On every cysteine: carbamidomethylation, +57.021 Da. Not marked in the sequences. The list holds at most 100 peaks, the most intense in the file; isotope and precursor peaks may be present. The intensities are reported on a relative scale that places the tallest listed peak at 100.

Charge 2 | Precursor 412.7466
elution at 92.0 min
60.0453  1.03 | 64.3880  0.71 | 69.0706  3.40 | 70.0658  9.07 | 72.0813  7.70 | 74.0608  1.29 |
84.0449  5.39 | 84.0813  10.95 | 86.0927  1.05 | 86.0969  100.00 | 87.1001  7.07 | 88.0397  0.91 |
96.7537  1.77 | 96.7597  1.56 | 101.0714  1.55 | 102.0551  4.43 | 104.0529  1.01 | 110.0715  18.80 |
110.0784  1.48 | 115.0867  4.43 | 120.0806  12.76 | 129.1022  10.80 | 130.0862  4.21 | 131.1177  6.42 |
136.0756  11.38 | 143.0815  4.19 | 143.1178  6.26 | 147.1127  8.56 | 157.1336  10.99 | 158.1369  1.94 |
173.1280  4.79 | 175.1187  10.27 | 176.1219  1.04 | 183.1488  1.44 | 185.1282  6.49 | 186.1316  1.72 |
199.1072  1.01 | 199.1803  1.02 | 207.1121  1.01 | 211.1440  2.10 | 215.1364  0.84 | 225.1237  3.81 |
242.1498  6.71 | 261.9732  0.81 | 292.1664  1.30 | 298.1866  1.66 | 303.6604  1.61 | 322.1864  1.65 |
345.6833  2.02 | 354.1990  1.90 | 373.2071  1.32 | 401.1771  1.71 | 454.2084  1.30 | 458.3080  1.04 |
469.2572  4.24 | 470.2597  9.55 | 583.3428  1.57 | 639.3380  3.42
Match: IQLPPEK - very likely, 90%
Mods: none
Elemental formula: C38H65N9O11
Calculated mass: 823.4804 Da
Precursor mass error: -2.1 ppm
Explained intensity: 56%
Order taken from the database: I1-Q2, P5-E6
Marked peaks:
immonium P: 70.0658
immonium E-H2O: 84.0449
immonium K-NH3: 84.0813
immonium L/I: 86.0969
immonium L/I isotope: 87.1001
immonium Q: 101.0714
immonium E: 102.0551
y1-H2O: 129.1022
y1-NH3: 130.0862
y1: 147.1127
LP-CO internal: 183.1488
LP internal: 211.1440
b2-NH3: 225.1237
b2: 242.1498
y3: 373.2071
y4: 470.2597
y5: 583.3428

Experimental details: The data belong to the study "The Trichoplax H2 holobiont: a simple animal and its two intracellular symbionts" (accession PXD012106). This sample is of Trichoplax sp. H2 origin. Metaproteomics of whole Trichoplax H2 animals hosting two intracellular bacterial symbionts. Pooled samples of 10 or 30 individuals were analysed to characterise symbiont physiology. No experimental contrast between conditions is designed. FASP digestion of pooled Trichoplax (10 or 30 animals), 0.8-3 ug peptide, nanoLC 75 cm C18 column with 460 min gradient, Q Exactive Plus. Recorded for this sample: material: whole animals. The peptides result from digestion with trypsin. The method of fragmentation was HCD.